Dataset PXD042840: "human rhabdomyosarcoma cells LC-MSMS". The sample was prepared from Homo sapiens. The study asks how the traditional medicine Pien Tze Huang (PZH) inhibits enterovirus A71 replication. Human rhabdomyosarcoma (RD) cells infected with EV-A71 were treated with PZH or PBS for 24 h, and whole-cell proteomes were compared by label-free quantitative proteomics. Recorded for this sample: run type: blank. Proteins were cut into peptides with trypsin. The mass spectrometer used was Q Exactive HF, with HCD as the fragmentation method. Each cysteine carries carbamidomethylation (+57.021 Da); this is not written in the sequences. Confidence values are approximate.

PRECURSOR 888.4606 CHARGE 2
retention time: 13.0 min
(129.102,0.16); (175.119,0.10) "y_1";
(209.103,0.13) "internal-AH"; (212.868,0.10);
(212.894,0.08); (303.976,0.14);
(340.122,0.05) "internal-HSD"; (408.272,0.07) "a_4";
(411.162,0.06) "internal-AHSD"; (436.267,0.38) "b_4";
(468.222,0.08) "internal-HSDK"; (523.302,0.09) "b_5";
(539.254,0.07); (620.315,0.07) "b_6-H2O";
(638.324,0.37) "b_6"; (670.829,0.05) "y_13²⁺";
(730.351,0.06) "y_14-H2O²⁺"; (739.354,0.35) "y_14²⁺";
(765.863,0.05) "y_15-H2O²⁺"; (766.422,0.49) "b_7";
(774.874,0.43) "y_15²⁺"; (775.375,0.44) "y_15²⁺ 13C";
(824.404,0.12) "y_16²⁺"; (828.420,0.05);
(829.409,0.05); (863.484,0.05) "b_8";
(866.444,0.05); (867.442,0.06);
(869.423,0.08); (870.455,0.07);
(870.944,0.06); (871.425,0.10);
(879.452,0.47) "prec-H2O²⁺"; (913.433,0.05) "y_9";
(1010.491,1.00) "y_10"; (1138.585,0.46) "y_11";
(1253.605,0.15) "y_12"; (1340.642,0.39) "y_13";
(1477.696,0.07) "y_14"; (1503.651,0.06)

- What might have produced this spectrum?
  KVAHSDKPGSTSTASFR - 0.99

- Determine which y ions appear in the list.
  y1, y9, y10, y11, y12, y13, y14, y15 and y16.

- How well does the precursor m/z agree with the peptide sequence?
  Theoretical m/z 888.4554; mass error +5.9 ppm.

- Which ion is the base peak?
  m/z 1010.491 is identified as y_10, representing the last 10 residues (PGSTSTASFR), charge 1+.